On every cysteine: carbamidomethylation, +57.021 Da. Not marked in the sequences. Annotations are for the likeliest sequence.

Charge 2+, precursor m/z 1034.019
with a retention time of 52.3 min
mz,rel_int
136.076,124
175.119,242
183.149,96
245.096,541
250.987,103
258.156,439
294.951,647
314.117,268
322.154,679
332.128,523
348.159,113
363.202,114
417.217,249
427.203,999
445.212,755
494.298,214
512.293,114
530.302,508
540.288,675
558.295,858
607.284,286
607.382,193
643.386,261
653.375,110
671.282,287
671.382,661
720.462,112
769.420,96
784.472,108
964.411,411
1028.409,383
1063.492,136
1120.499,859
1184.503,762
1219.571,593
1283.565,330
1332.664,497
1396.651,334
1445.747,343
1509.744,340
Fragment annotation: 175.119 -> y1; 322.154 -> y2; 671.282 -> y5; 1028.409 -> y9; 1184.503 -> y11; 1283.565 -> y12; 1396.651 -> y13; 1509.744 -> y14; 445.212 -> b4; 558.295 -> b5; 671.382 -> b6; 784.472 -> b7; 258.156 -> y2-CH4SO; 607.284 -> y5-CH4SO; 964.411 -> y9-CH4SO; 1120.499 -> y11-CH4SO; 1219.571 -> y12-CH4SO; 1332.664 -> y13-CH4SO; 1445.747 -> y14-CH4SO; 427.203 -> b4-H2O; 494.298 -> b5-CH4SO; 540.288 -> b5-H2O; 607.382 -> b6-CH4SO; 653.375 -> b6-H2O; 720.462 -> b7-CH4SO; 183.149 -> a2; 417.217 -> a4; 530.302 -> a5; 643.386 -> a6; 245.096 -> int. PM[Oxidation]; 314.117 -> int. PM[Oxidation]S-H2O; 332.128 -> int. PM[Oxidation]S; 348.159 -> int. M[Oxidation]SI
First choice: LPM[Oxidation]SIIIVGVGNADFSDM[Oxidation]R
Reliability: 0.99
Elemental formula: C89H147N23O29S2
Theoretical neutral mass: 2066.0176 Da
Matched intensity: 91%
Cleavages seen: 9 of 18
Observed mass: 2066.023 Da

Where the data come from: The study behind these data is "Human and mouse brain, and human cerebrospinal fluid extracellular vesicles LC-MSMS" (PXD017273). The study's record names Homo sapiens and Mus musculus. The study develops and quality-controls protocols for separating extracellular vesicles from human and mouse brain tissue and from human cerebrospinal fluid, characterising them biophysically and by proteomics. This deposited run covers the proteome of extracellular vesicles isolated from human cerebrospinal fluid. Sample details: material: cerebrospinal fluid extracellular vesicles; extract: phosphatidylserine affinity capture (MagCapture), in-gel digestion. The protease used was trypsin. For these measurements the instrument was Q Exactive HF and fragmentation was done by HCD.